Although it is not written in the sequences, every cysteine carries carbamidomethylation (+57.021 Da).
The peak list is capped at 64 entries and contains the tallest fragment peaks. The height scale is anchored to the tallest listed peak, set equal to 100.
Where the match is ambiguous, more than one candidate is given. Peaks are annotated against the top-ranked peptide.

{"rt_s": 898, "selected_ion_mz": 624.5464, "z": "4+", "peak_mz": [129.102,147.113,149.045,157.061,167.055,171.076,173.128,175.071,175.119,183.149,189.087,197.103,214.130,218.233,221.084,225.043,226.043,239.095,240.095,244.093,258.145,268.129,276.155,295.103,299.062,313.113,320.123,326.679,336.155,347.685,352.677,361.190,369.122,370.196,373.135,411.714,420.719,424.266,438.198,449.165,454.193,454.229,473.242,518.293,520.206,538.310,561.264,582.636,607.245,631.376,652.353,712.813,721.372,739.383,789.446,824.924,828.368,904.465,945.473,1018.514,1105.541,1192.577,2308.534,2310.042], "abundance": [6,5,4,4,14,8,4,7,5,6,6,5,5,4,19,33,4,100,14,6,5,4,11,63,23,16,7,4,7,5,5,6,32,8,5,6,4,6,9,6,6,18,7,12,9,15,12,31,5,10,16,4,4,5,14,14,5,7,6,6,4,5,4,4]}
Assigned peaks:
- b6, 652.353
- b5, 538.310
- y6, 789.446
- y3, 518.293
- y2, 276.155
- y4, 631.376
- b7 2+, 370.196
- y7, 904.465
- b4, 424.266
- y8, 1018.514
- b7-H2O 2+, 361.190
- b8-H2O 2+, 411.714
- y1-H2O, 129.102
- b2, 214.130
- y2-H2O, 258.145
- b7, 739.383
- y1, 147.113
- b2-NH3, 197.103
- y10, 1192.577
- y15 2+, 828.368
- y9, 1105.541
- b6 2+, 326.679
- b7-H2O, 721.372
- b8 2+, 420.719
Peptide: GRPINNSTSSSSDSSNDGTLK(gg)EK (0.99)
Modifications: a diglycine remnant of ubiquitin on K21
Elemental formula: C97H163N33O44
Mass error: +1.3 ppm
Order taken from the database: G1-R2, P3-I4, S9-D13, G18-T19

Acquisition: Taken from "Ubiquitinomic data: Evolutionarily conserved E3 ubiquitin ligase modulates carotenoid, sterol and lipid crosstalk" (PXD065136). Taxonomy: Phaffia rhodozyma. Recorded for this sample: strain: CBS 6938; genotype: wild type; material: cells; time: 12 h culture; extract: K-ε-GG ubiquitin remnant peptide enrichment. The protein sample was treated with trypsin for digestion. Fragmentation: HCD; instrument: Q Exactive HF-X.